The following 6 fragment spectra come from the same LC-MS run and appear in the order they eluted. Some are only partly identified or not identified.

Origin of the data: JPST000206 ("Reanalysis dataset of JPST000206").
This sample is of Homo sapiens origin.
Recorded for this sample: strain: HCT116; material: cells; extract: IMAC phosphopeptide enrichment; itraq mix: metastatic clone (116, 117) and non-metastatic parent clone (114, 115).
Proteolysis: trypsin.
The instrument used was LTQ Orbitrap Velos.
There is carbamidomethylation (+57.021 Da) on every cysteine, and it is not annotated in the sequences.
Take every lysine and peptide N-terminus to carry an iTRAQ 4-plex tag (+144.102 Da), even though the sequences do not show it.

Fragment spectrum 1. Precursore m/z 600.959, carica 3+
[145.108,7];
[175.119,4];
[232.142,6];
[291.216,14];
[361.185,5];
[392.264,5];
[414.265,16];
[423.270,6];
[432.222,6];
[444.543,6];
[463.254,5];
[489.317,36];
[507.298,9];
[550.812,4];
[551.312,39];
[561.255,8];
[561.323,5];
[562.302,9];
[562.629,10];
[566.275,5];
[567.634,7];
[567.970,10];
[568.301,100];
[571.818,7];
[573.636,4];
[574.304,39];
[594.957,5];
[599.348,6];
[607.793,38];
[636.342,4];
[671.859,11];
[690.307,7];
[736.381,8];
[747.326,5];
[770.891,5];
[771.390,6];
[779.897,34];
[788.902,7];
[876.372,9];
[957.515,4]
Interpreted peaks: 291.216 [y1 +K], 392.264 [y2 +T], 489.317 [y3 +P], 463.254 [y6++ +VRT[+79.9663]], 232.142 [b1 +S], 361.185 [b2 +E], 432.222 [b3 +A], 690.307 [b5 +EE], 747.326 [b6 +G], 876.372 [b7 +E], 566.275 [b9++ +VR], 414.265 [y6-H3PO4++], 507.298 [y8-H3PO4++], 571.818 [y9-H3PO4++], 636.342 [y10-H3PO4++], 671.859 [y11-H3PO4++], 736.381 [y12-H3PO4++], 607.793 [b10-H3PO4++], 568.301 [p-H3PO4+++], 594.957 [p-H2O+++], 145.108 [whole tag]
Candidate sequences: {"SEAEEGEVRT[+79.9663]PTK": 0.99}

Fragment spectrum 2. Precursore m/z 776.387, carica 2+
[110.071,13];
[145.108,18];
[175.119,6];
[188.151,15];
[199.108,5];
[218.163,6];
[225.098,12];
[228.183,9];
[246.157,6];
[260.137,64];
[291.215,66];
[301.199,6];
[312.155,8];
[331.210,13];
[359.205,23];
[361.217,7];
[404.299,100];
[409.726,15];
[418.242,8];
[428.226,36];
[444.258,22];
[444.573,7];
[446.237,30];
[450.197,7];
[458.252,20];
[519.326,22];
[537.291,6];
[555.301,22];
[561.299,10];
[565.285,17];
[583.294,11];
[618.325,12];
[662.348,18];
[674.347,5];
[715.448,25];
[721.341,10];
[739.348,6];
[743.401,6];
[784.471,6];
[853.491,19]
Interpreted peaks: 291.215 [y1 +K], 404.299 [y2 +L], 519.326 [y3 +D], 715.448 [y5 +PV], 260.137 [b1 +D], 359.205 [b2 +V], 446.237 [b3 +S], 583.294 [b4 +H], 784.471 [y6-H3PO4], 428.226 [b3-H2O], 565.285 [b4-H2O], 739.348 [b6-H3PO4], 331.210 [a2], 418.242 [a3], 555.301 [a4], 225.098 [internal SH], 312.155 [internal PVD], 110.071 [immonium H], 145.108 [whole tag]
Candidate sequences: {"DVSHSS[+79.9663]PVDLK": 0.90, "DVSHS[+79.9663]SPVDLK": 0.05}

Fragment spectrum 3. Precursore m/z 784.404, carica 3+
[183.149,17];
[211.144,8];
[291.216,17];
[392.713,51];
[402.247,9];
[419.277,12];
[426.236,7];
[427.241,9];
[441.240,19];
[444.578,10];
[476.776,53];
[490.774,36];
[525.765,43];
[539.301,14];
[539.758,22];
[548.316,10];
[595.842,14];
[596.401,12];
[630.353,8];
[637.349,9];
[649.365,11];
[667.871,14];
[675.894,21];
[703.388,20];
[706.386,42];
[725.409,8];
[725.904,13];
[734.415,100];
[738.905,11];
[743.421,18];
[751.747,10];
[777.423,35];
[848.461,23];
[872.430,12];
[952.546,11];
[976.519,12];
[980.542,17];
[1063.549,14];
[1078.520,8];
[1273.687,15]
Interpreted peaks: 291.216 [y1 +K], 419.277 [y2 +Q], 548.316 [y3 +E], 649.365 [y4 +T], 706.386 [y5 +G], 777.423 [y6 +A], 848.461 [y7 +A], 976.519 [y9 +GA], 1063.549 [y10 +S], 1273.687 [y12 +PL], 637.349 [y12++], 1078.520 [b8], 539.758 [b8++], 402.247 [y2-NH3], 392.713 [b6-H3PO4++], 441.240 [b7-H3PO4++], 980.542 [b8-H3PO4], 490.774 [b8-H3PO4++], 539.301 [b9-H3PO4++], 595.842 [b10-H3PO4++], 667.871 [b12-H3PO4++], 703.388 [b13-H3PO4++], 738.905 [b14-H3PO4++], 751.747 [p-H3PO4+++], 183.149 [internal PL-CO], 211.144 [internal PL], 426.236 [internal PLSGA]
Candidate sequences: {"NNSRVS[+79.9663]PVPLSGAAAGTEQK": 0.95}

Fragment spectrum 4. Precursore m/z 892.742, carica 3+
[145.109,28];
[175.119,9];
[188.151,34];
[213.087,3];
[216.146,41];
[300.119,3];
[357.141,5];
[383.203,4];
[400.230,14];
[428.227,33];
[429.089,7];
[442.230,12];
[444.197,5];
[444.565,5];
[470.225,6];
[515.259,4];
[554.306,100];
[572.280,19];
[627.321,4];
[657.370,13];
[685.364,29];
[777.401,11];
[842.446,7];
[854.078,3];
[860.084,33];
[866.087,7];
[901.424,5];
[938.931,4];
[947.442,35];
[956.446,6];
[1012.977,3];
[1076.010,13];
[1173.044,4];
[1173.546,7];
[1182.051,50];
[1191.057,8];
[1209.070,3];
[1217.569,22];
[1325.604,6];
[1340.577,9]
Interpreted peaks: 175.119 [y1 +R], 400.230 [y4 +PGA], 554.306 [y6 +PG], 216.146 [b1 +A], 428.227 [b3 +PD], 515.259 [b4 +S], 572.280 [b5 +G], 685.364 [b6 +L], 627.321 [b13++], 901.424 [b18++], 383.203 [y4-NH3], 777.401 [y9-H3PO4], 1325.604 [y14-H3PO4], 947.442 [y21-H3PO4++], 1076.010 [y24-H3PO4++], 1182.051 [y26-H3PO4++], 1012.977 [b21-H3PO4++], 188.151 [a1], 657.370 [a6], 860.084 [p-H3PO4+++], 213.087 [internal PD], 300.119 [internal PDS], 357.141 [internal PDSG], 470.225 [internal PDSGL], 145.109 [whole tag]
Candidate sequences: {"APDSGLPSGGGGRPGCAYPGS[+79.9663]PGPGAR": 0.90}

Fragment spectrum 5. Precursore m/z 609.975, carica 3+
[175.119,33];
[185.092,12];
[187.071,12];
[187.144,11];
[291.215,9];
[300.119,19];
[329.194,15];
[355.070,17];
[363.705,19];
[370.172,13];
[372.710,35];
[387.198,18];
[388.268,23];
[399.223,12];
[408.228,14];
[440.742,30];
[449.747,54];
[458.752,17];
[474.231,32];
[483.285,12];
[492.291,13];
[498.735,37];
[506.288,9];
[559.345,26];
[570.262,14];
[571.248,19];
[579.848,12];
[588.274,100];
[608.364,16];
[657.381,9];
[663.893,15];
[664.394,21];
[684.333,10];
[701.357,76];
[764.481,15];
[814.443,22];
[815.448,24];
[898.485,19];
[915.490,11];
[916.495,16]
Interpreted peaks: 175.119 [y1 +R], 387.198 [y3 +PD], 474.231 [y4 +S], 588.274 [y5 +N], 701.357 [y6 +L], 814.443 [y7 +L], 915.490 [y8 +T], 370.172 [y3-NH3], 570.262 [y5-H2O], 571.248 [y5-NH3], 684.333 [y6-NH3], 657.381 [b5-H3PO4], 329.194 [b5-H3PO4++], 372.710 [b6-H3PO4++], 815.448 [b7-H3PO4], 408.228 [b7-H3PO4++], 916.495 [b8-H3PO4], 458.752 [b8-H3PO4++], 498.735 [b8-H2O++], 185.092 [internal SP], 300.119 [internal SPD]
Candidate sequences: {"RLSSS[+79.9663]SATLLNSPDR": 0.55, "RLSS[+79.9663]SSATLLNSPDR": 0.20, "RLS[+79.9663]SSSATLLNSPDR": 0.10, "RLSSSS[+79.9663]ATLLNSPDR": 0.10}

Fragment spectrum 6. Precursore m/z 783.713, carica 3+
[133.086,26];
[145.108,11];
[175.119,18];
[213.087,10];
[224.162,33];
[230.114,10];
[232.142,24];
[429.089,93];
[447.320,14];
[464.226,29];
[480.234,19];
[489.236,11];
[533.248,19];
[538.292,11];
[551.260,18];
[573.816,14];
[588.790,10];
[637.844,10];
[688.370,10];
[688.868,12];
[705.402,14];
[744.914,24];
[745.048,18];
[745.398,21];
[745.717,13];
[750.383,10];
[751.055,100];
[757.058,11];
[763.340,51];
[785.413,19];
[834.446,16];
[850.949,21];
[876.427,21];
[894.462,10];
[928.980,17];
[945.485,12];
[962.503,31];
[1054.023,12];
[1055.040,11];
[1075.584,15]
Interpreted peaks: 175.119 [y1 +R], 447.320 [y2 +K], 224.162 [y2++], 705.402 [y4 +EE], 834.446 [y5 +E], 962.503 [y6 +Q], 1075.584 [y7 +I], 538.292 [y7++], 573.816 [y8++ +A], 637.844 [y9++ +Q], 688.370 [y10++ +T], 744.914 [y11++ +I], 850.949 [y13++ +PD], 894.462 [y14++ +S], 232.142 [b1 +S], 945.485 [y6-NH3], 928.980 [y15-H3PO4++], 464.226 [b3-H3PO4], 551.260 [b4-H3PO4], 763.340 [b6-H3PO4], 876.427 [b7-H3PO4], 751.055 [p-H3PO4+++], 213.087 [internal PD], 230.114 [internal TQ], 145.108 [whole tag], 688.868 [y10++ iso1]
Candidate sequences: {"SYS[+79.9663]SPDITQAIQEEEKR": 0.65, "SYSS[+79.9663]PDITQAIQEEEKR": 0.30}